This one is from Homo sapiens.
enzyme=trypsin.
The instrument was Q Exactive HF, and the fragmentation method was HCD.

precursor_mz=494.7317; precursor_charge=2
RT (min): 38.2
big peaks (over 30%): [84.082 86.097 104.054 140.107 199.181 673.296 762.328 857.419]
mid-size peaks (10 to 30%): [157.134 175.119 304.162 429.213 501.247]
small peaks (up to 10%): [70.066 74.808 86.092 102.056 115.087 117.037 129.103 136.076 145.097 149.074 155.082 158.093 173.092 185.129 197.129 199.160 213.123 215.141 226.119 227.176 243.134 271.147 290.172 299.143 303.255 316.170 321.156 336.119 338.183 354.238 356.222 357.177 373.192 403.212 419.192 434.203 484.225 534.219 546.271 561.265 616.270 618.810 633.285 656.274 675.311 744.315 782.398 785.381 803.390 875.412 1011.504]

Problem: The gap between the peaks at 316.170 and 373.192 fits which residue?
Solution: Gap of 57.022 observed, consistent with residue mass 57.021 for glycine (G).

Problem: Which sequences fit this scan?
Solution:
- MK[+56.0262]GDYYR	0.90

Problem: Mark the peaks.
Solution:
104.054 → immonium M
136.076 → immonium Y
158.093 → y1-17
175.119 → y1
299.143 → b2-17
316.170 → b2
321.156 → y2-17
336.119 → internal GDY
338.183 → y2
357.177 → internal K[+56.0262]GD
373.192 → b3
429.213 → y6^2+
484.225 → y3-17
501.247 → y3
616.270 → y4
656.274 → y5-17
673.296 → y5
857.419 → y6

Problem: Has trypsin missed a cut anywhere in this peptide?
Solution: No, none.